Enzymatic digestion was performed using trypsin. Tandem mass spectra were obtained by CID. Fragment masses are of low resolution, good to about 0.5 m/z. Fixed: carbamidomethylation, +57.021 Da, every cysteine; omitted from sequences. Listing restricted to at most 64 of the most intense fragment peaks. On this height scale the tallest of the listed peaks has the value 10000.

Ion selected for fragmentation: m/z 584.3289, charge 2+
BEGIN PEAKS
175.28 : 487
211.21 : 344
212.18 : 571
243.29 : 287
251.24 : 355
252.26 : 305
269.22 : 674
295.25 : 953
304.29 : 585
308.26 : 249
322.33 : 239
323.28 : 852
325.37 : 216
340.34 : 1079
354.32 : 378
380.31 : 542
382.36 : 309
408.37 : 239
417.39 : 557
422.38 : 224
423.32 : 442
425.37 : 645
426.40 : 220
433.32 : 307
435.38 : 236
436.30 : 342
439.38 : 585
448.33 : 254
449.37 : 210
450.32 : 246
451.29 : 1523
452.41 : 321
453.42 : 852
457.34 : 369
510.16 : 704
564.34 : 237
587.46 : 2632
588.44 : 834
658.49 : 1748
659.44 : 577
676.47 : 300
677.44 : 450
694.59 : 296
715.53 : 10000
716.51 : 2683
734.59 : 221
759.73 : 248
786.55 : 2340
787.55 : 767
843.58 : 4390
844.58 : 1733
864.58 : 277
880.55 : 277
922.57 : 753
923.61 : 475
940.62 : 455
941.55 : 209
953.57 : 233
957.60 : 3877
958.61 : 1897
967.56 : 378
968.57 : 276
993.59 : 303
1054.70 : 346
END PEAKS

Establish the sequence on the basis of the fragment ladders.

Precursor (2+) at m/z 584.3289: neutral mass 1166.643 Da.

Here is the y series, read from the C-terminus and starting from water plus a proton (19.018):
y1 175.28: +156.26 = R
y2 304.29: +129.01 = E
y3 417.39: +113.10 = L/I
y5 587.46: +170.07 = tentatively A + V, or G + L/I, order unknown
y6 658.49: +71.03 = A
y7 715.53: +57.04 = G
y8 786.55: +71.02 = A
y9 843.58: +57.03 = G
y10 957.60: +114.02 = N
y11 1054.70: +97.10 = P
Step from the last y ion to MH+: 112.95 = L/I

b series read N-terminus first; origin at a proton (1.007):
b2 211.21: +210.20 = tentatively L/I + P, order unknown
b3 325.37: +114.16 = N
b4 382.36: +56.99 = G
b5 453.42: +71.06 = A
b(n) 694.59: +241.17 = tentatively K/Q + L/I, order unknown
b(n) 864.58: +169.99 = tentatively A + V, or G + L/I, order unknown
b(n) 993.59: +129.01 = E
MH+ - H2O - last b ion: 156.05 = R

Across the two ladders, b 694.59 to the complement of y 587.46: 113.39 = L/I
Across the two ladders, b 694.59 to the complement of y 417.39: 56.68 = G

The peptide LPNGAGALGIER is the match, with a theoretical mass of 1166.641 Da. The steps do not tell L from I, so the letters chosen there are not shown by the ladders.

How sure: 99%
Peak annotations: [(715.53, "y7"), (843.58, "y9"), (957.60, "y10"), (716.51, "y7 isotope"), (587.46, "y5"), (786.55, "y8"), (958.61, "y10 isotope"), (658.49, "y6"), (844.58, "y9 isotope"), (453.42, "b5"), (588.44, "y5 isotope"), (787.55, "y8 isotope"), (425.37, "a5"), (304.29, "y2"), (659.44, "y6 isotope"), (417.39, "y3"), (175.28, "y1"), (940.62, "y10-NH3"), (677.44, "b8-NH3"), (354.32, "a4"), (457.34, "y4-NH3"), (1054.70, "y11"), (211.21, "b2"), (436.30, "b5-NH3"), (382.36, "b4"), (993.59, "b11"), (676.47, "b8-H2O"), (694.59, "b8"), (864.58, "b10"), (308.26, "b3-NH3"), (564.34, "b7-NH3"), (435.38, "b5-H2O"), (422.38, "y9²⁺"), (325.37, "b3"), (941.55, "y10-NH3 isotope")]